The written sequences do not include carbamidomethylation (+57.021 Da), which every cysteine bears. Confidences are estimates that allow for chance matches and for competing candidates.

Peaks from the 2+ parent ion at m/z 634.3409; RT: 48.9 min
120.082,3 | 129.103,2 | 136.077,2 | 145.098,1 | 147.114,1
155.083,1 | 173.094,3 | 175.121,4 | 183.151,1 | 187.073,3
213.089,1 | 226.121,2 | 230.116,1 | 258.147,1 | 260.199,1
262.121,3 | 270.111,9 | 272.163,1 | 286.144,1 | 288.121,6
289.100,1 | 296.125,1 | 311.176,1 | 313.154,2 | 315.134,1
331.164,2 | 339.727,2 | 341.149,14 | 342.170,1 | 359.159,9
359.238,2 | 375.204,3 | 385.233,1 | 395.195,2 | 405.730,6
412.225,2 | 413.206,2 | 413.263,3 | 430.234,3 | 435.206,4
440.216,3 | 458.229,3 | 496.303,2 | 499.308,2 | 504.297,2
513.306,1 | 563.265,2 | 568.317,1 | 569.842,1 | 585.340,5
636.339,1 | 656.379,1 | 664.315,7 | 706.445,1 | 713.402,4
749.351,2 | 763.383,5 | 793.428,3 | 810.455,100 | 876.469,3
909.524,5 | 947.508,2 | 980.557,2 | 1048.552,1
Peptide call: GETAVPGAPEALR (prob. 99%)
Elemental formula: C54H90N16O19; Precursor error: +8.2 ppm; Intensity explained: 70%; Bonds covered: 8 of 12; Source protein: Glycerol-3-phosphate phosphatase (PGP, A6NDG6); Protein positions: 42-54; Measured neutral mass: 1266.667 Da; Residues whose order the peaks leave open: G1-E2, P9-L12
Peaks accounted for: 145.10 = int(TA-CO); 155.08 = int(PG); 173.09 = int(TA); 175.12 = y1; 187.07 = b2; 226.12 = int(PGA); 270.11 = b3-H2O; 272.16 = int(TAV); 288.12 = b3; 331.16 = a4; 341.15 = b4-H2O; 359.16 = b4; 405.73 = y8(2+); 430.23 = a5; 440.22 = b5-H2O; 458.23 = b5; 568.32 = y5-NH3; 585.34 = y5; 656.38 = y6; 713.40 = y7; 793.43 = y8-NH3; 810.46 = y8; 909.52 = y9; 980.56 = y10
Likely co-fragmented peptide: RPNKPLFTALVTQCQK, 3+, precursor 634.36. Ions: 147.11 = y1; 435.21 = y3; 496.30 = b4; 563.27 = y4; 664.32 = y5; 706.45 = b6; 763.38 = y6; 876.47 = y7; 947.51 = y8; 1048.55 = y9

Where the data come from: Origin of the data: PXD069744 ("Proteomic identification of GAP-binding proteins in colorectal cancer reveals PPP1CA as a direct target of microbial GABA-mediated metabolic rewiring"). The sample derives from Homo sapiens. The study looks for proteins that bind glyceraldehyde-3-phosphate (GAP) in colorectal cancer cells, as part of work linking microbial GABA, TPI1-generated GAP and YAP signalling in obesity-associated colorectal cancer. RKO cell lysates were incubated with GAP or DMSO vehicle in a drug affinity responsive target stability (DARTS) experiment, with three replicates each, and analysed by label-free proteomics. Protease used: trypsin. Fragmentation was carried out by HCD, with Orbitrap Fusion Lumos as the instrument.